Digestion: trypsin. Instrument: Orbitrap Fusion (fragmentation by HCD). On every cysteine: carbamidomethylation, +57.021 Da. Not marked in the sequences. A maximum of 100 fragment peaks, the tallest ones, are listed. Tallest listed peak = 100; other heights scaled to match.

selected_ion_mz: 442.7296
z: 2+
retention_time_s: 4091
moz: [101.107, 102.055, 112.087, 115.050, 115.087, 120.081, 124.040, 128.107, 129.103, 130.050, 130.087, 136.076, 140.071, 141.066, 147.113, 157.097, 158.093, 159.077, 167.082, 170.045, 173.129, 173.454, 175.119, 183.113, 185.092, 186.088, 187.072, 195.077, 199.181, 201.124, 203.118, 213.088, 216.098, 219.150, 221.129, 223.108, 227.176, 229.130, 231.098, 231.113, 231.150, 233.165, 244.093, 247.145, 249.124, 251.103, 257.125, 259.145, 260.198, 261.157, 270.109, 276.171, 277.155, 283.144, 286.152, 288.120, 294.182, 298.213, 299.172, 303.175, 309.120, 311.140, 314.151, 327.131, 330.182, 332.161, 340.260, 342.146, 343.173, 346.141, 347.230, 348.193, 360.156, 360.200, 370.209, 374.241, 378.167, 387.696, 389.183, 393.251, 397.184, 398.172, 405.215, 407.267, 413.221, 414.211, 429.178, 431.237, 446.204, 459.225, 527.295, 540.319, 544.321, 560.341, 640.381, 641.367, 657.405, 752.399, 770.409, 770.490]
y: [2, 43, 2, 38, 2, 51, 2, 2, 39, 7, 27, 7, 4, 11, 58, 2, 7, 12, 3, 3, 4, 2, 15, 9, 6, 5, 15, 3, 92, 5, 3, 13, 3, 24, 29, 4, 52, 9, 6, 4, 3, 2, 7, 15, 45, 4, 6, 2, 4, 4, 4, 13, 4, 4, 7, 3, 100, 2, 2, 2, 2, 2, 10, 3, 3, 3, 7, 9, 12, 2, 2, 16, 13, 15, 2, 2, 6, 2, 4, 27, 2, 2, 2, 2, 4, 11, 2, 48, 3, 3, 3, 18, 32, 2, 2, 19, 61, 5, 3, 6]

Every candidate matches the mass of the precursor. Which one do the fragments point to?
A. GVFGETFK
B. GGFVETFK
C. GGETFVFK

(C)
Matched b and y ions stand at 4 for A, 5 for B and 8 for C.

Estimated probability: 99%
Identified fragments:
- y1, 147.11
- y2, 294.18
- y3, 393.25
- y4, 540.32
- y5, 641.37
- y6, 770.41
- b2, 115.05
- b3, 244.09
- y1-18, 129.10
- y1-17, 130.09
- y2-18, 276.17
- y2-17, 277.16
- y6-18, 752.40
- y7-18^2, 405.22
- b4-18, 327.13
- a3, 216.10
- int. GET-18, 270.11
- int. GET, 288.12
- int. TFV-18, 330.18
- int. TFV, 348.19
- int. ETF-18, 360.16
- int. ETF, 378.17
- imm. K, 101.11
- imm. E, 102.06
- imm. F, 120.08